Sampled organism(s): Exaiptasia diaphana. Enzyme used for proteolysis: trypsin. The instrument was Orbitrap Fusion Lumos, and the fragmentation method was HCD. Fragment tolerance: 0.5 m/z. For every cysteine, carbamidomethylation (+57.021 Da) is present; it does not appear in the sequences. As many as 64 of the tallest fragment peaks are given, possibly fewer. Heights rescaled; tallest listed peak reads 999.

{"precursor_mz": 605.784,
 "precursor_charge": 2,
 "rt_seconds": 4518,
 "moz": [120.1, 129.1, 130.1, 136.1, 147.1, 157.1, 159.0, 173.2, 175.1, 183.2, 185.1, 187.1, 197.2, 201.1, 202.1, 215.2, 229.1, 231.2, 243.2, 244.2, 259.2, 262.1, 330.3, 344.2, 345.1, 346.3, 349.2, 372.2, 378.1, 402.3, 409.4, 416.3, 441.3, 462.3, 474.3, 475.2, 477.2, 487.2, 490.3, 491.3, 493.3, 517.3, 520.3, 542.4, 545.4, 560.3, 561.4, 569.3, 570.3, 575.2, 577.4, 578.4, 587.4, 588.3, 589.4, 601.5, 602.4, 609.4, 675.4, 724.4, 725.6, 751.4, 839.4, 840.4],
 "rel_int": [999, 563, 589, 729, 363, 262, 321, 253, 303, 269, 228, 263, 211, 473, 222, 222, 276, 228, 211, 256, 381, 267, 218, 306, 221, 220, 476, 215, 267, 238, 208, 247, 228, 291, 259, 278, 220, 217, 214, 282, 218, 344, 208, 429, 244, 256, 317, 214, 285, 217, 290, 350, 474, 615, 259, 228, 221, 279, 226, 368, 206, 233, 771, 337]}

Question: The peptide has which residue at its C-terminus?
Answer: Lysine, K.

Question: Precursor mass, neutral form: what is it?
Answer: Mass (neutral) 1209.553 Da, computed as (m/z − 1.00728) × 2.

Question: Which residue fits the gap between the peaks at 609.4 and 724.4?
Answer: Gap: 115.0 | Match: aspartate (D) | Residue mass: 115.0

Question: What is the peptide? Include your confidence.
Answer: (pyro)-QFIDDFLSDK (confidence 99%)

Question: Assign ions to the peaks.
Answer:
| m/z | ion |
|---|---|
| 120.1 | imm(F) |
| 129.1 | y1-H2O |
| 147.1 | y1 |
| 231.2 | a2 |
| 244.2 | y2-H2O |
| 259.2 | b2 |
| 262.1 | y2 |
| 344.2 | a3 |
| 349.2 | y3 |
| 372.2 | b3 |
| 462.3 | y4 |
| 487.2 | b4 |
| 609.4 | y5 |
| 724.4 | y6 |
| 725.6 | y6 isotope |
| 839.4 | y7 |
| 840.4 | y7 isotope |

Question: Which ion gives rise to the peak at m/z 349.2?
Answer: m/z 349.2 is y3: the last 3 residues (SDK), charge 1+.